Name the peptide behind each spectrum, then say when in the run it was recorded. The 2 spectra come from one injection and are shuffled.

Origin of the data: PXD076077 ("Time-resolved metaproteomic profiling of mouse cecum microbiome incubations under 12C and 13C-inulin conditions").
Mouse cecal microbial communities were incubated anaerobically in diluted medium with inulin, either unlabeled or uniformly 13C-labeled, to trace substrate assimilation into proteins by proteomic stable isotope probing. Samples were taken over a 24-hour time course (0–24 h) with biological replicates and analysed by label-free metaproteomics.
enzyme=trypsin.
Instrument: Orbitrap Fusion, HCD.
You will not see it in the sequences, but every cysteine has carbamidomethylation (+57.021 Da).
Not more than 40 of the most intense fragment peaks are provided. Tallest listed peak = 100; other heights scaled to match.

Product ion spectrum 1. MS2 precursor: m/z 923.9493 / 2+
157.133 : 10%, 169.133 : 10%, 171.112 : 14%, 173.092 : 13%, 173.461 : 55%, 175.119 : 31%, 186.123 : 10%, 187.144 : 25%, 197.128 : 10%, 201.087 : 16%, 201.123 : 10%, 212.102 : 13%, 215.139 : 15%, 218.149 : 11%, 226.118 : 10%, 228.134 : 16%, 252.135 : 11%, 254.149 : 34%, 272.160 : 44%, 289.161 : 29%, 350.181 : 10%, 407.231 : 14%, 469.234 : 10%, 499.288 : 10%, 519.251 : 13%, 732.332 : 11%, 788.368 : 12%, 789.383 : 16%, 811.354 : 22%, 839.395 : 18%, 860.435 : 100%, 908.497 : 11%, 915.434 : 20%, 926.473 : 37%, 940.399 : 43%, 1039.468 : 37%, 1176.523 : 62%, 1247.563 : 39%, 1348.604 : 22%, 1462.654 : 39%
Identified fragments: {"y1 +R": 175.119, "y2 +N": 289.161, "y4 +TE": 519.251, "y6 +YQ(deam)": 811.354, "y7 +E": 940.399, "y8 +V": 1039.468, "y9 +H": 1176.523, "y10 +A": 1247.563, "y11 +T": 1348.604, "y12 +N": 1462.654, "y13^2 +I": 788.368, "b2 +GI": 171.112, "b3 +T": 272.160, "b5 +IN": 499.288, "b3-H2O": 254.149, "precursor-NH3^2": 915.434, "int TA": 173.092, "int IT-CO": 187.144, "int IT-H2O": 197.128, "int IT": 215.139, "int IN": 228.134}
Top hit: GITINTAHVEYQ(deam)TENR - 98%
RT (min): 30.7

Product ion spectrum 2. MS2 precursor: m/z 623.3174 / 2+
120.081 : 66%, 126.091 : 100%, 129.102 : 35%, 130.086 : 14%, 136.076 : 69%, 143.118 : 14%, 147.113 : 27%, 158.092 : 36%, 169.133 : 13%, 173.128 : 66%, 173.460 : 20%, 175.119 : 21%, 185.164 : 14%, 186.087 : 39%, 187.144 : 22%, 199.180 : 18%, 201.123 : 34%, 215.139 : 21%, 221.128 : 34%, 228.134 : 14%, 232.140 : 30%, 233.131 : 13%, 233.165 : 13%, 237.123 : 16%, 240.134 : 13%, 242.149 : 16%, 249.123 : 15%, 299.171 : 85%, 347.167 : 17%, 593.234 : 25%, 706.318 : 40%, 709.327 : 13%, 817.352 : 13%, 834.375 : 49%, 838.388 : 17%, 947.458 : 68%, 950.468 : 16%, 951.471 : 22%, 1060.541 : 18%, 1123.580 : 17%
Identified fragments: {"y1 +R": 175.119, "y2 +G": 232.140, "y3 +D": 347.167, "y5 +MD": 593.234, "y6 +I": 706.318, "y7 +Q": 834.375, "y8 +L": 947.458, "y9 +L": 1060.541, "b2 +NA": 186.087, "b3 +L": 299.171, "y7-NH3": 817.352, "a2": 158.092}
Top hit: NALLQIMDDGR - 99%
RT (min): 54.4